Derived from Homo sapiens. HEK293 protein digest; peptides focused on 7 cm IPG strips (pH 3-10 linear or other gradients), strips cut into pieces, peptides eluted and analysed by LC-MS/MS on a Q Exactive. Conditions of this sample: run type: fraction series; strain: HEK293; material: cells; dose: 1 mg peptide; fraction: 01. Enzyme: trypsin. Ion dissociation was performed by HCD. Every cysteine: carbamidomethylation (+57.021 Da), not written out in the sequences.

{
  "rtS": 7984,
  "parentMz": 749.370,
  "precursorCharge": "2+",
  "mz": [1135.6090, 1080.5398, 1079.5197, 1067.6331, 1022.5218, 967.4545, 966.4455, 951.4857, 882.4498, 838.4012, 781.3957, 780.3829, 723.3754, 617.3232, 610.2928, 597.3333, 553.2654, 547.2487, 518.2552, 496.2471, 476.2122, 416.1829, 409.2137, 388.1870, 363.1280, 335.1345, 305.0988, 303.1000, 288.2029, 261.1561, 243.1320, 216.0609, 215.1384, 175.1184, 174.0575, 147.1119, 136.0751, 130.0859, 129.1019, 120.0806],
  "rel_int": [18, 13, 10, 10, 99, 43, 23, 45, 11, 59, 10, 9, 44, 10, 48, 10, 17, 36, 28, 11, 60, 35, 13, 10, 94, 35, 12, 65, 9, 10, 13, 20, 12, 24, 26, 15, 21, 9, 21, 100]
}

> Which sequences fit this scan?
[+43.0058]-GDFIALDLGGSSFR
ID confidence: 99%

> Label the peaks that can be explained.
120.08,imm F
1022.52,y10
363.13,b3
476.21,b4
838.40,y8
610.29,y6
951.49,y9
723.38,y7
547.25,b5
335.13,a3
175.12,y1
216.06,b2
1135.61,y11
553.27,y5
409.21,y3
496.25,y4
261.16,internal FI

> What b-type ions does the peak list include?
b2, b3, b4 and b5.